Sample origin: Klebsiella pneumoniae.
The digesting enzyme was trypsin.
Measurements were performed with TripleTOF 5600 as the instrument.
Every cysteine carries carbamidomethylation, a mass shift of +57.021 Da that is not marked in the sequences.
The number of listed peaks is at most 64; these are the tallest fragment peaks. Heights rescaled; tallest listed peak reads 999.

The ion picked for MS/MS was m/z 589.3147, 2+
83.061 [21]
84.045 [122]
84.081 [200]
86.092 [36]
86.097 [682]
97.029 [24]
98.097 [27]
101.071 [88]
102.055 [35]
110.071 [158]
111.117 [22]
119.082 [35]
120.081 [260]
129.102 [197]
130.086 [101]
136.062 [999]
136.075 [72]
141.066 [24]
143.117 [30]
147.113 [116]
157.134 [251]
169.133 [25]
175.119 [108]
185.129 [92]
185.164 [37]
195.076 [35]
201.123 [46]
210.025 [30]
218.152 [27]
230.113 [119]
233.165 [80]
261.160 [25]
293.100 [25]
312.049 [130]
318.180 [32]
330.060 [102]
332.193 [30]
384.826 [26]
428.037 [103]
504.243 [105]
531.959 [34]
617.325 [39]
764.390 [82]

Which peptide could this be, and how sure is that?
AITQFIGDNAK
Assignment confidence: 99%

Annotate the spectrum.
immonium Q-NH3 at 84.045 | immonium K-NH3 at 84.081 | immonium L/I at 86.097 | immonium Q at 101.071 | immonium F at 120.081 | y(1)-H2O at 129.102 | y(1)-NH3 at 130.086 | y(1) at 147.113 | a(2) at 157.134 | b(2) at 185.129 | y(2)-NH3 at 201.123 | y(2) at 218.152 | int(FIG) at 318.180 | y(3) at 332.193 | y(5) at 504.243 | y(6) at 617.325 | y(7) at 764.390

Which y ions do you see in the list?
y1, y2, y3, y5, y6 and y7.

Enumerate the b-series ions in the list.
b2.

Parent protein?
Nucleotide triphosphate hydrolase domain-containing protein (yjgR, A0AB74GNQ6), residues 156 to 166; it is shared, with other genes numbering 10.